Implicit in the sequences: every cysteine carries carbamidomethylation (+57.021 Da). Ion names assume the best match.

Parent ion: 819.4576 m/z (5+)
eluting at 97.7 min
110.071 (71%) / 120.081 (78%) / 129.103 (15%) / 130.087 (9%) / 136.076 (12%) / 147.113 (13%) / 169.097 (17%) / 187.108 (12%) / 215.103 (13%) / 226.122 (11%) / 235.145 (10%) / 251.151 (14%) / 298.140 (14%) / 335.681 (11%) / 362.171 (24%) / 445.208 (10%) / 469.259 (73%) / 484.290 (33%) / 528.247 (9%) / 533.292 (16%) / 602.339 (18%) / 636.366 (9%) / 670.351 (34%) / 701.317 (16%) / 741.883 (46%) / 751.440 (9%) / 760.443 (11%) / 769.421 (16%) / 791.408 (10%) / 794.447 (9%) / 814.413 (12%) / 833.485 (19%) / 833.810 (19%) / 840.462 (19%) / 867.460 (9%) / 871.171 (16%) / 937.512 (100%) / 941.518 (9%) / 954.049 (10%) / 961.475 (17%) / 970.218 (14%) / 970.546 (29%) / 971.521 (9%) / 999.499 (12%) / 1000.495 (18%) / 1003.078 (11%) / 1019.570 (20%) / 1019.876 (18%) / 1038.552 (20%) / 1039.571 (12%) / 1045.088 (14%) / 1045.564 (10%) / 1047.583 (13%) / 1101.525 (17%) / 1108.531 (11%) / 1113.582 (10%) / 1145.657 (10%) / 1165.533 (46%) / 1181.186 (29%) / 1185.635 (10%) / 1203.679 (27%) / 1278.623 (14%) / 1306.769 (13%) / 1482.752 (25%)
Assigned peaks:
y1 +K: 147.113
y5: 533.292
y6 +H: 670.351
y6^2+: 335.681
y7 +V: 769.421
y8 +A: 840.462
y9 +P: 937.512
y9^2+: 469.259
y10 +T: 1038.552
y11 +F: 1185.635
y14 +PAE: 1482.752
y14^2+: 741.883
b4: 484.290
b7 +PVN: 794.447
b8 +F: 941.518
b13^2+: 760.443
b17^2+: 1003.078
b20^2+ +TLA: 1145.657
b21^2+ +A: 1181.186
b22^3+ +H: 833.485
b23^3+ +L: 871.171
b26^3+ +PAE: 970.218
y1-H2O: 129.103
y1-NH3: 130.087
b13-H2O^2+: 751.440
b18-NH3^2+: 1045.088
internal-PA: 169.097
internal-VD-CO: 187.108
internal-VD: 215.103
internal-HL: 251.151
internal-PAE: 298.140
internal-PAEF: 445.208
imm(H): 110.071
imm(F): 120.081
b26^3+ iso1: 970.546
Proposed sequence: LRVDPVNFKLLSHCLLVTLAAHLPAEFTPAVHASLDK
Confidence: strong
Other contenders: none
Mods: only the fixed ones
Formula: C188H302N50O50S
Theoretical neutral mass: 4092.2347 Da
Precursor error: +4.1 ppm
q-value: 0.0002
Organism: Homo sapiens

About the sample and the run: Sample organism: Homo sapiens. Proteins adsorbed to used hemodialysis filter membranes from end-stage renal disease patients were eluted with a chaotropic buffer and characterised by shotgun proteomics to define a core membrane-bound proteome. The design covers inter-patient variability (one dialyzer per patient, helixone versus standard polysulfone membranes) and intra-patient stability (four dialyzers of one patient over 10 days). Recorded for this sample: material: hemodialysis membrane eluate; clinical group: end stage renal disease; treatment: hemodialysis; extract: chaotropic buffer elution; time: day 5; method: Orbitrap Exploris 480 with FAIMS. Digestion enzyme: trypsin. Fragmentation = HCD.